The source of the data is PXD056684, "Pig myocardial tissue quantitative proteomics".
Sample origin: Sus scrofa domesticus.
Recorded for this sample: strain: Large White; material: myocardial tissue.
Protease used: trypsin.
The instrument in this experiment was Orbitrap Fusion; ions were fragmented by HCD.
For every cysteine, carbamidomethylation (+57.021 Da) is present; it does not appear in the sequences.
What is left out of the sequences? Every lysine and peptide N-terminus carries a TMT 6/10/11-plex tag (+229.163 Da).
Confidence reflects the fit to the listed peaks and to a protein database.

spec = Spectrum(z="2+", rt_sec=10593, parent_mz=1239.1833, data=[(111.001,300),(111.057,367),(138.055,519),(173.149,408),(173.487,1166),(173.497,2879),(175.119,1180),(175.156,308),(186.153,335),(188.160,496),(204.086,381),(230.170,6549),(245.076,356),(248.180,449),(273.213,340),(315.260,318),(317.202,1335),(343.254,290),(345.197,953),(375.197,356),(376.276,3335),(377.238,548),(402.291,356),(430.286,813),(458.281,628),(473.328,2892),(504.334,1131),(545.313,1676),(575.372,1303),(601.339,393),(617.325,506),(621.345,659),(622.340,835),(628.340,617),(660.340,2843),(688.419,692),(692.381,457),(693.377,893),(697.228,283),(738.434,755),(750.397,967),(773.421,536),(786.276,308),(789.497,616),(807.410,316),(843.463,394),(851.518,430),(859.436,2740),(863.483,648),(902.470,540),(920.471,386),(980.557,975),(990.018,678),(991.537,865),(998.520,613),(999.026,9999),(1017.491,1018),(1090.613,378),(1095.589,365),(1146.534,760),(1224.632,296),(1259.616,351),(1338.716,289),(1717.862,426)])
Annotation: 376.276 -> y1 +K | 473.328 -> y2 +P | 688.419 -> y4 +TN | 377.238 -> b1 +F | 622.340 -> b4 +TGS | 693.377 -> b5 +A | 750.397 -> b6 +G | 863.483 -> b7 +I | 991.537 -> b8 +Q | 1090.613 -> b9 +V | 230.170 -> tag ion
Candidate peptides:
1) FTGSAGIQVVGDDLTVTNPK (very high, 99%)
Formula: C104[13C]8H183N25[15N]2O35; Error: -2.4 ppm; Intensity explained: 28%; Protein match: phosphopyruvate hydratase (ENO1, A0A0B8RSY9); Protein positions: 307-326; Measured neutral mass: 2476.352 Da